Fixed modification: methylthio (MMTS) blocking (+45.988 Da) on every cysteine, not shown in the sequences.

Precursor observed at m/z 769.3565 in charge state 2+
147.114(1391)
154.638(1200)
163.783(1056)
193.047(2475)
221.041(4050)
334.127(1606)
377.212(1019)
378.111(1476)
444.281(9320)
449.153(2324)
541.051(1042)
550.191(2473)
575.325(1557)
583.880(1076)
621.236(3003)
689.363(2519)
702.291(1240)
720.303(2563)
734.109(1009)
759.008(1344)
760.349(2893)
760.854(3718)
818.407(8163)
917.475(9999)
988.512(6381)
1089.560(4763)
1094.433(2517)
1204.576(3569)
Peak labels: 147.114 is y1 +K, 444.281 is y4 +PSL, 575.325 is y5 +M, 689.363 is y6 +N, 818.407 is y7 +E, 917.475 is y8 +V, 988.512 is y9 +A, 1089.560 is y10 +T, 1204.576 is y11 +D, 221.041 is b2 +AC, 334.127 is b3 +L, 449.153 is b4 +D, 550.191 is b5 +T, 621.236 is b6 +A, 720.303 is b7 +V, 1094.433 is b10 +ENM, 702.291 is b7-H2O, 193.047 is a2, 760.349 is precursor-H2O^2, 760.854 is precursor-H2O^2 13C
Best candidate: ACLDTAVENMPSLK
How sure: 0.99
Formula: C63H108N16O22S3; Calculated mass: 1536.6986 Da; Explained intensity: 89%; Backbone bonds with an ion: 10 of 13; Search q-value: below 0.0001; Observed mass: 1536.698 Da

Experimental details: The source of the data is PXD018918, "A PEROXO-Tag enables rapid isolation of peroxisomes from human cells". The biological source of the sample is Homo sapiens. The sample: strain: HEK293T; material: whole-cell lysate; extract: none (whole-cell digest); pool: Control-PEROXO and HA-PEROXO cells combined, high pH fractionated. Proteolysis: trypsin. Acquisition was done on Q Exactive HF-X.